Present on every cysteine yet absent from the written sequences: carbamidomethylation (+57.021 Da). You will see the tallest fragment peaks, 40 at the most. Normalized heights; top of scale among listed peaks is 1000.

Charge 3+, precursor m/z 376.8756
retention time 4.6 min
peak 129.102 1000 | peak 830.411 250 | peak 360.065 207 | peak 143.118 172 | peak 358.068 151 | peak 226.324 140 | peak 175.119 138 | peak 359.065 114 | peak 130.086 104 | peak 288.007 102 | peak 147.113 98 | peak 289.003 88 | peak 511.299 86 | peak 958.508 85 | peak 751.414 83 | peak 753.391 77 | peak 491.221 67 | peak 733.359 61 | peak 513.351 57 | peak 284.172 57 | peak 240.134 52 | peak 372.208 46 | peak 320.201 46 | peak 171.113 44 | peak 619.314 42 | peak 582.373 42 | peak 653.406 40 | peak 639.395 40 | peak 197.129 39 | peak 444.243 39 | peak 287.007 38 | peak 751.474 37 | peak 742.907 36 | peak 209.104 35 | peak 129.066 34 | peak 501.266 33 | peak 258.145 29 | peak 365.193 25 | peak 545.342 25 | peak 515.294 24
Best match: AVKPNKDNSR (confident, 99%)
Formula: C46H81N17O16
Theoretical neutral mass: 1127.6047 Da
Precursor error: +0.2 ppm
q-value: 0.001
Neutral mass: 1127.605 Da
Assignments:
peak 129.102 1000 [none] | peak 830.411 250 [y7] | peak 360.065 207 [none] | peak 143.118 172 [a2] | peak 358.068 151 [none] | peak 226.324 140 [none] | peak 175.119 138 [y1] | peak 359.065 114 [none] | peak 130.086 104 [none] | peak 288.007 102 [none] | peak 147.113 98 [none] | peak 289.003 88 [none] | peak 511.299 86 [none] | peak 958.508 85 [y8] | peak 751.414 83 [none] | peak 753.391 77 [none] | peak 491.221 67 [y4] | peak 733.359 61 [y6] | peak 513.351 57 [none] | peak 284.172 57 [none] | peak 240.134 52 [none] | peak 372.208 46 [none] | peak 320.201 46 [none] | peak 171.113 44 [b2] | peak 619.314 42 [y5] | peak 582.373 42 [none] | peak 653.406 40 [none] | peak 639.395 40 [none] | peak 197.129 39 [none] | peak 444.243 39 [none] | peak 287.007 38 [none] | peak 751.474 37 [none] | peak 742.907 36 [none] | peak 209.104 35 [none] | peak 129.066 34 [none] | peak 501.266 33 [none] | peak 258.145 29 [none] | peak 365.193 25 [none] | peak 545.342 25 [none] | peak 515.294 24 [none]

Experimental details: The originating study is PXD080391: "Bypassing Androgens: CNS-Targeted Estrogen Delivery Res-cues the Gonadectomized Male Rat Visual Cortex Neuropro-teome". Species: Rattus norvegicus. Conditions of this sample: strain: Brown Norway; material: visual cortex. Proteolysis: trypsin. The experiment used Orbitrap Exploris 480 as its mass spectrometer.